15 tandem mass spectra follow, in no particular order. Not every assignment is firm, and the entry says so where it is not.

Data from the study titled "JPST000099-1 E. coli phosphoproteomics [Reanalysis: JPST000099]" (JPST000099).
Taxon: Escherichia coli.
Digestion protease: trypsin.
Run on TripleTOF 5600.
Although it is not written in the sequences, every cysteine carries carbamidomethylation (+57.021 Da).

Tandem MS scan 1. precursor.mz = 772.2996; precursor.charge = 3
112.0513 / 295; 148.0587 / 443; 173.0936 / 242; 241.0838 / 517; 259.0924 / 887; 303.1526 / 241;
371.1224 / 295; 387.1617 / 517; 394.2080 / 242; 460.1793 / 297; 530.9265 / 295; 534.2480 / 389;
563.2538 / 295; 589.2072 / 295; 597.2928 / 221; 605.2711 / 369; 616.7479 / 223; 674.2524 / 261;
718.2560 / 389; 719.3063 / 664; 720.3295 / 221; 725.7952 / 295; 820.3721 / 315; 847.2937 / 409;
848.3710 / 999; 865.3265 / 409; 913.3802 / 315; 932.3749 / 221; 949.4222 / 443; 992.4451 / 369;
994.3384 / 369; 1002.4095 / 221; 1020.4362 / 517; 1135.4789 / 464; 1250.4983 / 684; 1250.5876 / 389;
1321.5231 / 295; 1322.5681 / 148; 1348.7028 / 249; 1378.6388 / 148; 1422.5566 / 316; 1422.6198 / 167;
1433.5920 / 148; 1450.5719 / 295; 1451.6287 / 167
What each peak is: nothing assigned
ID: none found
Observed mass: 2313.877 Da

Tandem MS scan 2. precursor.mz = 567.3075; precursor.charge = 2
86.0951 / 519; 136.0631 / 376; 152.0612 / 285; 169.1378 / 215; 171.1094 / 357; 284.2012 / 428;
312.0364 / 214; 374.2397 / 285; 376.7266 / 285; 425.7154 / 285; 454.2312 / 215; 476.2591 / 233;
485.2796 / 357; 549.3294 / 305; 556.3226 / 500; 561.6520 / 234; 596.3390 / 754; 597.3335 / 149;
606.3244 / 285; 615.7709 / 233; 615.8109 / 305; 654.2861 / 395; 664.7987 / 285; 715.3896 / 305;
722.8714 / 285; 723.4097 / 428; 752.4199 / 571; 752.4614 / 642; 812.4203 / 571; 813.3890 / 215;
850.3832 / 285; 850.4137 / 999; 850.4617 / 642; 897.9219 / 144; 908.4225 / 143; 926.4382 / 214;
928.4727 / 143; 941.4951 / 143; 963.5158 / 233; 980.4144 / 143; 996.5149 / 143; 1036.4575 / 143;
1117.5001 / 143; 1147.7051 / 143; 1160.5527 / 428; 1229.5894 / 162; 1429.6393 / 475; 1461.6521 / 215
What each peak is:
850.41	y8
86.10	immonium L/I
556.32	y6-98
284.20	b3
654.29	y6
171.11	b2
485.28	y5-98
376.73	y8-98(2+)
425.72	y8(2+)
963.52	y9
941.50	b10-18
ID: AVIPVAGLGT(+79.97)R
Confidence in the match: likely, 70%
Observed mass: 1132.600 Da

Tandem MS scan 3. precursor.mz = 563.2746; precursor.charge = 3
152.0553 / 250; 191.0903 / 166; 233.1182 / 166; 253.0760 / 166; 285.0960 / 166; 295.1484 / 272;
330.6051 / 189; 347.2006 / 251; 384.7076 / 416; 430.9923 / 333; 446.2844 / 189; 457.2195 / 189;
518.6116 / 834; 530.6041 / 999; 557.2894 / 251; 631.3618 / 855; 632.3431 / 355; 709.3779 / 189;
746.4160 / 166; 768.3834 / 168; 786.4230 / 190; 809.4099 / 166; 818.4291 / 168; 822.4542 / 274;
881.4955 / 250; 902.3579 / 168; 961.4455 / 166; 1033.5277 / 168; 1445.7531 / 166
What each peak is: nothing assigned
ID: unassigned
Observed mass: 1686.802 Da

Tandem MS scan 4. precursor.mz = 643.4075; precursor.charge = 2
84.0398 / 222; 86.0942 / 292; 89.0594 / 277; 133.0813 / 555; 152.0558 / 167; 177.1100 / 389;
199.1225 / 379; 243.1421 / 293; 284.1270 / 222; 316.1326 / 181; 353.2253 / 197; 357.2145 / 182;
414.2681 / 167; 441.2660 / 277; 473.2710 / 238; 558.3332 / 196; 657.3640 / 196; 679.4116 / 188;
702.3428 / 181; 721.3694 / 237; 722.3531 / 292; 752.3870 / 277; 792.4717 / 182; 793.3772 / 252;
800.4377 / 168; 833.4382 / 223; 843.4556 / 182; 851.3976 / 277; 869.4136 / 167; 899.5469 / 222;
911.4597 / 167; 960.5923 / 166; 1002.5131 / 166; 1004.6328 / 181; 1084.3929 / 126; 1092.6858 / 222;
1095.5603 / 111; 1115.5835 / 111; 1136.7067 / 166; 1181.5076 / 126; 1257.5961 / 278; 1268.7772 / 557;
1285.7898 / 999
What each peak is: nothing assigned
ID: unknown
Observed mass: 1284.800 Da

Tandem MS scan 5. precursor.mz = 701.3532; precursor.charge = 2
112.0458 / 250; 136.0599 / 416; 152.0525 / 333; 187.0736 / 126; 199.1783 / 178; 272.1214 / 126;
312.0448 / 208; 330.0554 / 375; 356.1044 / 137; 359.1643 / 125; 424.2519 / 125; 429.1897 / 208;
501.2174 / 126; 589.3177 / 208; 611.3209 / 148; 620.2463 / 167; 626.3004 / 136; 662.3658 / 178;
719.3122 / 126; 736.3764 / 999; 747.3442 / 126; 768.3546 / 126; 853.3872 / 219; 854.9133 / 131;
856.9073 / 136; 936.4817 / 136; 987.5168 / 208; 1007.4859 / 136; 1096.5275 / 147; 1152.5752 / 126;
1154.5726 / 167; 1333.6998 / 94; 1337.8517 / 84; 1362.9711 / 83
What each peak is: nothing assigned
ID: no peptide assigned
Observed mass: 1400.692 Da

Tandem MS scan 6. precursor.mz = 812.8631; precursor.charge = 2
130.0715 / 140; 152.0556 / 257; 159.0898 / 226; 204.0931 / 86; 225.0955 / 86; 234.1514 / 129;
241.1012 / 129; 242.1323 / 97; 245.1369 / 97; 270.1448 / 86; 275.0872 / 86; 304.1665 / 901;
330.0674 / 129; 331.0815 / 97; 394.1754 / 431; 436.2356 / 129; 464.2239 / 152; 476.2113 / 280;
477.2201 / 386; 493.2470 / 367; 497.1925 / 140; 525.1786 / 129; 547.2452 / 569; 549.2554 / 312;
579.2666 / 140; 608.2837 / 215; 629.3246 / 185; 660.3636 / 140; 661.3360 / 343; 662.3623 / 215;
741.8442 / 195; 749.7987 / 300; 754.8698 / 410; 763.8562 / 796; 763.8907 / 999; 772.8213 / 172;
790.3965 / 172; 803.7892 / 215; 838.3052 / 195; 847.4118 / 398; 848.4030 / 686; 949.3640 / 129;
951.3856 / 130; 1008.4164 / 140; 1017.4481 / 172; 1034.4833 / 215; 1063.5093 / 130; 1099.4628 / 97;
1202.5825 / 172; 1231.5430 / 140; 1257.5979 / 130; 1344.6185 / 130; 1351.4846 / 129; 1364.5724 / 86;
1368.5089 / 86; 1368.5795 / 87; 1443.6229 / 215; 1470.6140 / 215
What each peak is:
394.18	y3
493.25	y4
1017.45	b9
464.22	b5-98
1231.54	b11
1063.51	y9
1257.60	y11
270.14	b3-98
ID: S(+79.97)TVGHDLNLDVCSK
Confidence in the match: likely, 70%
Close rivals: ST(+79.97)VGHDLNLDVCSK [unlikely, 20%]
Too few site-determining ions to place the modification firmly.
Observed mass: 1623.712 Da

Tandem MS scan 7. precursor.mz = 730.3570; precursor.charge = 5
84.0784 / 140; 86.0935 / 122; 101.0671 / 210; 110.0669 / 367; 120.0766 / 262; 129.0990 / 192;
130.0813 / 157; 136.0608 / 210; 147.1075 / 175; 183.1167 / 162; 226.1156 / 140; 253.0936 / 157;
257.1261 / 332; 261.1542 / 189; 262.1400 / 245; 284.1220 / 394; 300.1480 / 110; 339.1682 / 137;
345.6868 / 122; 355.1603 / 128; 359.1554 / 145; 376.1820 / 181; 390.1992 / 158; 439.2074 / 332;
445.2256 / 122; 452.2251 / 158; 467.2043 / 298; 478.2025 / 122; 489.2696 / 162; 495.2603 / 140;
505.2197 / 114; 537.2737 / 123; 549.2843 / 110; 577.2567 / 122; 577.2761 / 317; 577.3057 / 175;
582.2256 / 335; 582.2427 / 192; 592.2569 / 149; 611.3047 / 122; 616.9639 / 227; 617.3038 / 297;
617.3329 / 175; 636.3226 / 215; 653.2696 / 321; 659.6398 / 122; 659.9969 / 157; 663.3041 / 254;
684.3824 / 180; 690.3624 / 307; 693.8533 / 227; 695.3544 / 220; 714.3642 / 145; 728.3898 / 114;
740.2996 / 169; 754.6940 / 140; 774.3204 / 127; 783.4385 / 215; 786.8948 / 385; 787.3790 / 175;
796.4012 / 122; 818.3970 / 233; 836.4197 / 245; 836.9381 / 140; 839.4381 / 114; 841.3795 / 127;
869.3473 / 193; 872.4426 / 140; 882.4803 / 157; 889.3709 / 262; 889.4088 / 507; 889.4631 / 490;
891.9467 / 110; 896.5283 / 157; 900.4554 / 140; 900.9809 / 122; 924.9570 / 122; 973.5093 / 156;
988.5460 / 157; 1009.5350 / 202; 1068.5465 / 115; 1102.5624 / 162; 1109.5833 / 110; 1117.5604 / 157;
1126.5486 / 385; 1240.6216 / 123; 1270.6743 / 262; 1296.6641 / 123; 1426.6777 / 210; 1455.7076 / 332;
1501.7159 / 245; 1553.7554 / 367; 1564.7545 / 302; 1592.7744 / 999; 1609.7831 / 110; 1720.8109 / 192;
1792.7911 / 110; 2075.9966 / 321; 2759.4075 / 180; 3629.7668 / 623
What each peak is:
1592.77	b14
582.23	b5
439.21	a4
1455.71	b13
653.27	b6
2076.00	b18
1564.75	a14
467.20	b4
617.30	b16(3+) iso1
663.30	y6
262.14	y2
836.42	y15(2+)
1501.72	y13
616.96	b16(3+)
693.85	y12(2+)
869.35	b8-18
1720.81	b15
376.18	y3
740.30	b7
592.26	y5
359.16	y3-17
900.46	y16(2+)
754.69	b20(3+)
774.32	y7-18
86.09	immonium L/I
659.64	b17(3+)
505.22	y4
ID: (-17.03)-QAFHDASFMLRPAHQQQVADILRDPEASENDK
Confidence in the match: confident, 99%
Formula: C157H239N47O52S
Calculated mass: 3646.7223 Da
Intensity explained: 32%
Observed mass: 3646.749 Da

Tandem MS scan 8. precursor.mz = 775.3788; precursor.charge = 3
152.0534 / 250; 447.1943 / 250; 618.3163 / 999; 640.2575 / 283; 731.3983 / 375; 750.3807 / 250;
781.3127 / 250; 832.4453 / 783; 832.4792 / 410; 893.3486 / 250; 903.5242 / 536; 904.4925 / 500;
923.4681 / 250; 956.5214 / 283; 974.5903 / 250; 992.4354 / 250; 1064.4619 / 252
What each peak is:
618.32	y6
832.45	y8
731.40	y7
956.52	y10-18
992.44	b8
ID: IQM(+15.99)ACCLVATGEAATISDGLAR
Confidence in the match: possible, 60%
Observed mass: 2323.115 Da

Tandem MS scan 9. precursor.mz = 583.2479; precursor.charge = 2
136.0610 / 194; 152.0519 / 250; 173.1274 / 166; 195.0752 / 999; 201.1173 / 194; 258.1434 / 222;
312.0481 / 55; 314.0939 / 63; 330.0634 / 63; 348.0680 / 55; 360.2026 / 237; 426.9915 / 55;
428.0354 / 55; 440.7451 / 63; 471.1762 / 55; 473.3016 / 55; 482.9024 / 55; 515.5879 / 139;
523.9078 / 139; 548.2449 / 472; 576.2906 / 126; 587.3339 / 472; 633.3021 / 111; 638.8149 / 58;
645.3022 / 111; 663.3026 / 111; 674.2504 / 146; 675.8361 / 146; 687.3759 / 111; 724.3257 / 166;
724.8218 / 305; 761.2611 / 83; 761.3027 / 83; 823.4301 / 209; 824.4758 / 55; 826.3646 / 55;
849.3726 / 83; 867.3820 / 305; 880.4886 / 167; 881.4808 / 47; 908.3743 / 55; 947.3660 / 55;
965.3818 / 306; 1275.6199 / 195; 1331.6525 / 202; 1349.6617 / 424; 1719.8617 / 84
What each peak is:
965.38	y9
867.38	y9-98
258.14	b3
173.13	a2
674.25	y6
663.30	y7-98
947.37	y9-18
ID: SIGFSS(+79.97)SSTGR
Confidence in the match: possible, 45%
Close rivals: SIGFSSSS(+79.97)TGR [unlikely, 20%]; SIGFSSS(+79.97)STGR [unlikely, 15%]; SIGFSSSST(+79.97)GR [unlikely, 10%]
Too few site-determining ions to place the modification firmly.
Observed mass: 1164.481 Da

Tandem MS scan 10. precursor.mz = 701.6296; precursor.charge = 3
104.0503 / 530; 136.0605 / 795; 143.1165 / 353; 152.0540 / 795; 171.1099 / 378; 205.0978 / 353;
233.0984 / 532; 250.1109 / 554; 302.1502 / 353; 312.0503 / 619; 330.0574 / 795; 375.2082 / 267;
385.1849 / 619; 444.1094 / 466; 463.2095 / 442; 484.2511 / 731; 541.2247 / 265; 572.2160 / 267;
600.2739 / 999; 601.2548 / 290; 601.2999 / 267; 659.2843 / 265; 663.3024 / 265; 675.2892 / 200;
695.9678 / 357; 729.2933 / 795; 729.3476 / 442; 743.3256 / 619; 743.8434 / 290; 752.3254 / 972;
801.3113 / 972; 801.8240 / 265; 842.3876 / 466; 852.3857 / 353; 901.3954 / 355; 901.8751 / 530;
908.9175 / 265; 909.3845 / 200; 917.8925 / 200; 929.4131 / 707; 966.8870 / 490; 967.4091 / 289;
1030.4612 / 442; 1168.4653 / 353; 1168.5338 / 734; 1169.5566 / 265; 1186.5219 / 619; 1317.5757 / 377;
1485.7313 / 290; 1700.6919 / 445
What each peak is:
600.27	y4
752.33	y13-98(2+)
801.31	y13(2+)
484.25	b5-18
929.41	y7
385.18	b4-18
1186.52	y10-98
104.05	immonium M
966.89	y16(2+)
842.39	y6
1700.69	y14
463.21	y3
1030.46	y8
171.11	b2
1317.58	y11-98
143.12	a2
302.15	b3
852.39	y15-98(2+)
659.28	y11-98(2+)
917.89	y16-98(2+)
ID: GLMTVGEMSS(+79.97)TSLEHCQR
Confidence in the match: possible, 50%
Close rivals: GLMTVGEMS(+79.97)STSLEHCQR [possible, 40%]
Too few site-determining ions to place the modification firmly.
Observed mass: 2101.867 Da

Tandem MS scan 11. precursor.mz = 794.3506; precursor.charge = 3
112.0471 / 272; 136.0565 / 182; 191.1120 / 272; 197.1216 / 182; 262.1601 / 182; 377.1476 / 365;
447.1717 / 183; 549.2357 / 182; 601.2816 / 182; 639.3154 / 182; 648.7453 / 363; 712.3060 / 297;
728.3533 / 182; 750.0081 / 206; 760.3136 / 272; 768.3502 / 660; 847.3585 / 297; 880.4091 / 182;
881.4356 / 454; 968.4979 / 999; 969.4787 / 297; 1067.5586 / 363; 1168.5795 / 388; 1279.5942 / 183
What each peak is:
768.35	y6
881.44	y7
1168.58	y10
648.75	b12-18(2+)
847.36	b8
760.31	b7
639.32	y5
ID: FASTHTDSS(+79.97)AQTVSLEDYVSR
Confidence in the match: possible, 60%
Close rivals: FASTHTDS(+79.97)SAQTVSLEDYVSR [unlikely, 10%]; FASTHTDSSAQT(+79.97)VSLEDYVSR [unlikely, 10%]; FASTHTDSSAQTVS(+79.97)LEDYVSR [unlikely, 5%]
Too few site-determining ions to place the modification firmly.
Observed mass: 2380.030 Da

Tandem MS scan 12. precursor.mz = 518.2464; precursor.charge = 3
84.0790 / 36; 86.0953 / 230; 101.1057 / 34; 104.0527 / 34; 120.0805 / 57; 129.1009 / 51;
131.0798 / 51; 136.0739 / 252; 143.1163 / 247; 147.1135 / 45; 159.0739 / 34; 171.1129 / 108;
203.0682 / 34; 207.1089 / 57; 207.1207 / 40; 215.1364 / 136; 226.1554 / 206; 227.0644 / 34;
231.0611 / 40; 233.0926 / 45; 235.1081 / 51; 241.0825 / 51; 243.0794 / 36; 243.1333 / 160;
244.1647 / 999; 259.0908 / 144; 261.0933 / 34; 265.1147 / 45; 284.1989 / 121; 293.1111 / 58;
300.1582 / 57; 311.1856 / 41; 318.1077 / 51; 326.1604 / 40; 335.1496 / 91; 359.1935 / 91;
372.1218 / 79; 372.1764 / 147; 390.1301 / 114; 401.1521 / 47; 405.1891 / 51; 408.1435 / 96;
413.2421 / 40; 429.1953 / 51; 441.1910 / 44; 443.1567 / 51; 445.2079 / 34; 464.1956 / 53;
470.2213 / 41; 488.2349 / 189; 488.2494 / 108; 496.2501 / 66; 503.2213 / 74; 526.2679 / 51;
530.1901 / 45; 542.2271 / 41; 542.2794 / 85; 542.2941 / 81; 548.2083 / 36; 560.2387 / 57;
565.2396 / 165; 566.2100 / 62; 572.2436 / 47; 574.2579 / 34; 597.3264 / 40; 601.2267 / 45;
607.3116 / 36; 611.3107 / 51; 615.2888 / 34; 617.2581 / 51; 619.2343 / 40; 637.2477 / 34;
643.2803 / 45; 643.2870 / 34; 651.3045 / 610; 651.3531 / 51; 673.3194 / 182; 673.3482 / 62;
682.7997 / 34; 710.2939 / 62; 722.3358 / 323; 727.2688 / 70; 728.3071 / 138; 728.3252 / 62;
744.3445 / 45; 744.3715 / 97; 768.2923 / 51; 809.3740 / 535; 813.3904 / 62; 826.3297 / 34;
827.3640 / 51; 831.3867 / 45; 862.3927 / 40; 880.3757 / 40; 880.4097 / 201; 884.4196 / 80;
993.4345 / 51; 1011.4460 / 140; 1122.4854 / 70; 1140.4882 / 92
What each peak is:
244.16	y2
651.30	y5
809.37	y7
722.34	y6
136.07	immonium Y
143.12	a2
86.10	immonium L/I
226.16	y2-18
880.41	y8
488.23	y4
673.32	b6
243.13	int. IE
372.18	int. IEE
259.09	int. EE
1011.45	y9
284.20	b3
390.13	int. YED-18
171.11	b2
744.37	b7
408.14	int. YED
1140.49	y10
359.19	y3
542.28	b5
884.42	b9-18
503.22	int. IEEM
1122.49	y10-18
813.39	b8-18
293.11	int. YE
235.11	int. AY
129.10	y1-18
241.08	int. EE-18
405.19	y7(2+)
993.43	y9-18
147.11	y1
831.39	b8
470.22	y4-18
413.24	b4
862.39	y8-18
243.08	int. EM-18
261.09	int. EM
682.80	y12-18(2+)
104.05	immonium M
ID: GLIEEMASAYEDPK
Confidence in the match: confident, 99%
Formula: C67H105N15O25S
Calculated mass: 1551.7127 Da
Intensity explained: 67%
Observed mass: 1551.717 Da

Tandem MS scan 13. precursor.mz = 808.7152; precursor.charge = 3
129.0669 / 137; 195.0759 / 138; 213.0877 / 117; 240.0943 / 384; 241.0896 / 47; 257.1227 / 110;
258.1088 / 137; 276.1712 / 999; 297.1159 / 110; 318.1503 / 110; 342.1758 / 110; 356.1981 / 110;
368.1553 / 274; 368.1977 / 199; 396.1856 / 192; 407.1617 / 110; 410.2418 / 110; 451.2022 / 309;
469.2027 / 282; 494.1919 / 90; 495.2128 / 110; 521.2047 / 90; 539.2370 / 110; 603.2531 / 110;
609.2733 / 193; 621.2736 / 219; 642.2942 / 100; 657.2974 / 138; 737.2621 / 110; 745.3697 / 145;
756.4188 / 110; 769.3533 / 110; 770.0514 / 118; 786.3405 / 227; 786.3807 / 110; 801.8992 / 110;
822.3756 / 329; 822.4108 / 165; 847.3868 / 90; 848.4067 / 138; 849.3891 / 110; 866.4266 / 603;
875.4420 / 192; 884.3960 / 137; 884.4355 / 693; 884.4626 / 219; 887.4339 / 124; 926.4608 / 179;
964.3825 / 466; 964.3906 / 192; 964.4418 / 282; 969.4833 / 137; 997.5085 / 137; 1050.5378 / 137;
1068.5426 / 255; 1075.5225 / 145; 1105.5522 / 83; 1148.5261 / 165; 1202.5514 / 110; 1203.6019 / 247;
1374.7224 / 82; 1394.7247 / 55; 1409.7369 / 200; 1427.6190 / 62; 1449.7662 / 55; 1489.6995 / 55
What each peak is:
276.17	y2
866.43	y8-98
822.38	b7
469.20	b4-18
368.16	b3-18
875.44	y16(2+)
964.39	y8
1148.53	y10
1075.52	y20-17(2+)
657.30	b6-18
258.11	b2
969.48	y18(2+)
1050.54	y10-98
539.24	y9(2+)
356.20	int. NGIA
801.90	y15(2+)
1489.70	y14
241.09	b2-17
ID: EQQTSTFLGNGIAIPHGT(+79.97)TDTR
Confidence in the match: possible, 55%
Close rivals: EQQTSTFLGNGIAIPHGTT(+79.97)DTR [unlikely, 30%]
Too few site-determining ions to place the modification firmly.
Observed mass: 2423.124 Da

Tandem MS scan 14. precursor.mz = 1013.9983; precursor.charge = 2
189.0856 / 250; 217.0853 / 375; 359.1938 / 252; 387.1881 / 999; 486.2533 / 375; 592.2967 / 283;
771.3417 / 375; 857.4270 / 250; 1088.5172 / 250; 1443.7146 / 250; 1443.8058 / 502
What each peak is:
387.19	b4
217.09	b2
486.25	b5
359.19	a4
189.09	a2
1088.52	y9
ID: SEVAVPGIDAS(+79.97)TFDGIIQK
Confidence in the match: unlikely, 30%
Close rivals: SEVAVPGIDAST(+79.97)FDGIIQK [unlikely, 25%]
Too few site-determining ions to place the modification firmly.
Observed mass: 2025.982 Da

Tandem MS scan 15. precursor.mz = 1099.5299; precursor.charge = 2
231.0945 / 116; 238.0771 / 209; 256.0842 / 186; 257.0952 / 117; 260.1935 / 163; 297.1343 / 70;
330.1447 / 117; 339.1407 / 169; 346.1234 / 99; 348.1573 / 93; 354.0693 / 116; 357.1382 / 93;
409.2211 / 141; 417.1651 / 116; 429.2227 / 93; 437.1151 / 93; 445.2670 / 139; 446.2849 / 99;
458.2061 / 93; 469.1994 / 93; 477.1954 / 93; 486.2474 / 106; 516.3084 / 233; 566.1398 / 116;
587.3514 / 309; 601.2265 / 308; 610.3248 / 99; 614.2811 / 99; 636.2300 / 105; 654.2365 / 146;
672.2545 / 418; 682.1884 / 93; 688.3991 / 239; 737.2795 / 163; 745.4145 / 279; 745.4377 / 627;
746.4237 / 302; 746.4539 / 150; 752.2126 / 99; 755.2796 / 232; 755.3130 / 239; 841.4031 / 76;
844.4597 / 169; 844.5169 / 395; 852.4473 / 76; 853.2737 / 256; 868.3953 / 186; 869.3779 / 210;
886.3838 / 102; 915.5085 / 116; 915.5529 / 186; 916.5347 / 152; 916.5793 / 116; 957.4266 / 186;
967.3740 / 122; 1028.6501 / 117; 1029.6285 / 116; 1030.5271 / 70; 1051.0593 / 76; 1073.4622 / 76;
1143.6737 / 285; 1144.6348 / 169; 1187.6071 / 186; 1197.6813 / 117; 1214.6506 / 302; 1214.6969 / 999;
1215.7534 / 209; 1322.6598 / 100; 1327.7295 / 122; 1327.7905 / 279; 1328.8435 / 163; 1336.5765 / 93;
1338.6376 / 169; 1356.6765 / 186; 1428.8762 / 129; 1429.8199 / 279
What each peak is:
1214.70	y13
672.25	b7-98
587.35	y6
745.41	y8
853.27	b8-18
688.40	y7
516.31	y5
957.43	b10-98
260.19	y2
354.07	b3
566.14	b5-18
915.51	y10
886.38	b9-98
346.12	int. TED
752.21	b7-18
357.14	b4-98
437.12	b4-18
ID: S(+79.97)GETEDATIADLAVGTAAGQIK
Confidence in the match: probable, 90%
Formula: C88H149N24O39P
Calculated mass: 2197.0151 Da
Intensity explained: 29%
Observed mass: 2197.045 Da